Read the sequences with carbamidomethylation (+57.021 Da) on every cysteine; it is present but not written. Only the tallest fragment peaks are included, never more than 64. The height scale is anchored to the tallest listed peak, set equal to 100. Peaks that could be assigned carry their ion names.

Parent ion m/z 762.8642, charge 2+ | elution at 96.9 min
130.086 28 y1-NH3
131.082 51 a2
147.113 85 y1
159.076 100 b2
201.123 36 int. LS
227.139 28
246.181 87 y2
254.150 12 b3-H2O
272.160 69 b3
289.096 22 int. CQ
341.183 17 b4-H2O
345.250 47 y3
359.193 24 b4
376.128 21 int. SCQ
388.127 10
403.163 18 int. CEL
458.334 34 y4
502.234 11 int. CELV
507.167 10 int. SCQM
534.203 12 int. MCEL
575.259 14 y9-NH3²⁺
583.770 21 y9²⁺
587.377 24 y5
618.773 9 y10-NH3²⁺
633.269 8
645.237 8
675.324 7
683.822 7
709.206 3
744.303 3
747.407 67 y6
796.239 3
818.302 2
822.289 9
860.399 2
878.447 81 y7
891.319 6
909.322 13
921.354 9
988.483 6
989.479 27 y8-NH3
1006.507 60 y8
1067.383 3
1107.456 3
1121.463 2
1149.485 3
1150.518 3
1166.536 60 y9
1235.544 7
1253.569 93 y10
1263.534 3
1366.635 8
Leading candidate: SALSCQMCELVVK
P(correct): 0.99
Close rivals: none
Chemical formula: C62H109N17O21S3 | Calculated monoisotopic mass: 1523.7146 Da | Share of listed intensity explained: 88% | Protein: Saposin B-type domain-containing protein (spp-5, Q86FL8) | Residues: 24-36 | Neutral mass: 1523.714 Da

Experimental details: Source species: Caenorhabditis elegans. For digestion, trypsin was used. Acquired on Q Exactive.